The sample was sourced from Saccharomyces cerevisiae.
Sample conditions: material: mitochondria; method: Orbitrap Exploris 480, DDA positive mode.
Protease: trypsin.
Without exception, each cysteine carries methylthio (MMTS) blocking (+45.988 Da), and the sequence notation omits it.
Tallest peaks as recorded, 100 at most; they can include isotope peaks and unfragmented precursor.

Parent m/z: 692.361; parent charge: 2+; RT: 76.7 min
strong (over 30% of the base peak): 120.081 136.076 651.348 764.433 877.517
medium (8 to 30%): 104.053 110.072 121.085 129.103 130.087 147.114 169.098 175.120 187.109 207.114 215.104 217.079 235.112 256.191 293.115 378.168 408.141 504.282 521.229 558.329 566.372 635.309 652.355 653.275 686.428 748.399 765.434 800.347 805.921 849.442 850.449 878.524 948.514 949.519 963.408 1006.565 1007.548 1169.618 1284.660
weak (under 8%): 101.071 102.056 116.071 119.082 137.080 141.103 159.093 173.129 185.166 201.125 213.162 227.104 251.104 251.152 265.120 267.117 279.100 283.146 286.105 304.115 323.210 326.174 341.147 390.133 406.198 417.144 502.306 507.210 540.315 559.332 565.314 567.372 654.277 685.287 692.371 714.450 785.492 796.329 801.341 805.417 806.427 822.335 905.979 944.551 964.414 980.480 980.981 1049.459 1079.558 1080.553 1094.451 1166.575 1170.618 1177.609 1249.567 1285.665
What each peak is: 175.120 [y1], 504.282 [y4], 651.348 [y5], 326.174 [y5 2+], 764.433 [y6], 877.517 [y7], 1006.565 [y8], 1169.618 [y9], 1284.660 [y10], 215.104 [b2], 378.168 [b3], 507.210 [b4], 187.109 [a2], 251.104 [int DY-CO], 265.120 [int YE-CO], 279.100 [int DY], 293.115 [int YE], 390.133 [int DYE-H2O], 406.198 [int YEL], 408.141 [int DYE], 521.229 [int DYEL], 102.056 [immonium E], 120.081 [immonium F], 136.076 [immonium Y], 121.085 [immonium F isotope], 137.080 [immonium Y isotope], 652.355 [y5 isotope], 765.434 [y6 isotope], 878.524 [y7 isotope], 1170.618 [y9 isotope], 1285.665 [y10 isotope]
Best candidate: VDYELIFTIDR [0.99]
Modifications: none
Formula: C64H98N14O20
Cleavages seen: 8 of 10
Source protein: Nucleus-vacuole junction protein 1 (NVJ1, P38881)
Protein's organism: Saccharomyces cerevisiae
Observed mass: 1382.707 Da
Order not shown by the fragments: T8-D10